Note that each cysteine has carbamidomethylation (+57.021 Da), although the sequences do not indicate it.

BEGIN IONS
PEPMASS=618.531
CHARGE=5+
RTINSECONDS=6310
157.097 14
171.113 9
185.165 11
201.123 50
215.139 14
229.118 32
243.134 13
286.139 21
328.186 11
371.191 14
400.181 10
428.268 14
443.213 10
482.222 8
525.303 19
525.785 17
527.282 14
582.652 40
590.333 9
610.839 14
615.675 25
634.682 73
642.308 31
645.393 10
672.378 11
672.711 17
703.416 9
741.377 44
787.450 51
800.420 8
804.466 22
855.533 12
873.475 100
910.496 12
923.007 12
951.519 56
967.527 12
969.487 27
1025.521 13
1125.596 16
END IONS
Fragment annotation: no ion series assigned
Likeliest peptide: not identified
Observed mass: 3087.619 Da

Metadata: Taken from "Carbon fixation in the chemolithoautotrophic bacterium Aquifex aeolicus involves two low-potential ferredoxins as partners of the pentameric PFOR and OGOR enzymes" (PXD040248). Taxon: Aquifex aeolicus. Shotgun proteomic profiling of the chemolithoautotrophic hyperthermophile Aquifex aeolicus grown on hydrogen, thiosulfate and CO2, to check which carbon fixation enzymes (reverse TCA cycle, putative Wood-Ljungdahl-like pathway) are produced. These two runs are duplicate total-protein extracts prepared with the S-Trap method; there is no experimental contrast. The sample: strain: VF5; material: cells; medium: SME mineral medium with H2/CO2 and thiosulfate; time: late exponential phase; extract: soluble fraction. enzyme=trypsin. Acquisition details: instrument Q Exactive, fragmentation HCD.